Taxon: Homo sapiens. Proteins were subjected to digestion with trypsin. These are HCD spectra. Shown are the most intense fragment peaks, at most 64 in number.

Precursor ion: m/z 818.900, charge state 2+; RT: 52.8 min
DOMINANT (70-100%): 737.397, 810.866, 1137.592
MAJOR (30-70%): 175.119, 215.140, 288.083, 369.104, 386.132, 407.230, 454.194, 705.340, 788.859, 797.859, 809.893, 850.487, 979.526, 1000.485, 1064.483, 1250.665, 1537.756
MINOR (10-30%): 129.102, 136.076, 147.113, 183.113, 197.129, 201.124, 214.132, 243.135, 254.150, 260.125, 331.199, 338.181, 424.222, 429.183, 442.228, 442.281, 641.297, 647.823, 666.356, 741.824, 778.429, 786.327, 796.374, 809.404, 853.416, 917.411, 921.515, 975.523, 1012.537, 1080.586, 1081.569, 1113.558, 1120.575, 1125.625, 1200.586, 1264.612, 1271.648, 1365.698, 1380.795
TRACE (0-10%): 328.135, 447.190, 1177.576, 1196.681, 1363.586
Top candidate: (ac)-GGDDLGTEIANTLYR (prob. 99%)
Molecular formula: C69H109N19O27 | Intensity explained: 38% | Bonds covered: 11 of 14 | Organism: Homo sapiens | Observed mass: 1635.785 Da | Order not shown by the fragments: G2-D3, N11-L13
Ions assigned: [(136.076, "imm(Y)"), (175.119, "y1+"), (288.083, "int. GDD"), (338.181, "y2+"), (369.104, "b4-H2O+"), (666.356, "y5+"), (737.397, "y6+"), (809.893, "prec-H2O++"), (850.487, "y7+"), (979.526, "y8+"), (1080.586, "y9+"), (1120.575, "y10-NH3+"), (1137.592, "y10+"), (1250.665, "y11+"), (1365.698, "y12+"), (1537.756, "y14+")]